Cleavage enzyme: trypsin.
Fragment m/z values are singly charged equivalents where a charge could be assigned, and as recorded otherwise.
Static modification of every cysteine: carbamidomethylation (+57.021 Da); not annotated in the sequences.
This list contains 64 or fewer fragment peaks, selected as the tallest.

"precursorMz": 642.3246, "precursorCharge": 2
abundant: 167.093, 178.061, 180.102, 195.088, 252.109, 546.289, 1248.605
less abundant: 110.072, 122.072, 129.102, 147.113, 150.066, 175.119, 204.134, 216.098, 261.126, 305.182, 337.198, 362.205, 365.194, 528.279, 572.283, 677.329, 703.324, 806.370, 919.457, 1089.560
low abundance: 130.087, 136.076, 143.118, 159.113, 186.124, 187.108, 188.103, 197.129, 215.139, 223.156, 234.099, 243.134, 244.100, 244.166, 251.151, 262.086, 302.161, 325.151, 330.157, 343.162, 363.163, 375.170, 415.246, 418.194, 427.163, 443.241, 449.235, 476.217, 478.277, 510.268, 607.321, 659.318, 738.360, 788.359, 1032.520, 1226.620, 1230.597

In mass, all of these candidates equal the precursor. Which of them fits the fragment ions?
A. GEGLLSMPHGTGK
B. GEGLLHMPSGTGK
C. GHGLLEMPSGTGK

Choice C, GHGLLEMPSGTGK. Count the b and y ions that match: 5 for A, 10 for B and 17 for C.

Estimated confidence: almost certain, 99%
Ion assignments:
110.072 immonium H
129.102 y1-18
130.087 y1-17
147.113 y1
167.093 a2
186.124 y2-18
187.108 y2-17
195.088 b2
204.134 y2
215.139 internal LE-28
216.098 internal GTG
234.099 b3-18
243.134 internal LE
252.109 b3
305.182 y3
337.198 a4
343.162 internal PSGT
362.205 y4
365.194 b4
449.235 y5
478.277 b5
528.279 y6-18
546.289 y6
607.321 b6
659.318 y7-18
677.329 y7
738.360 b7
788.359 y8-18
806.370 y8
919.457 y9
1089.560 y11
1226.620 y12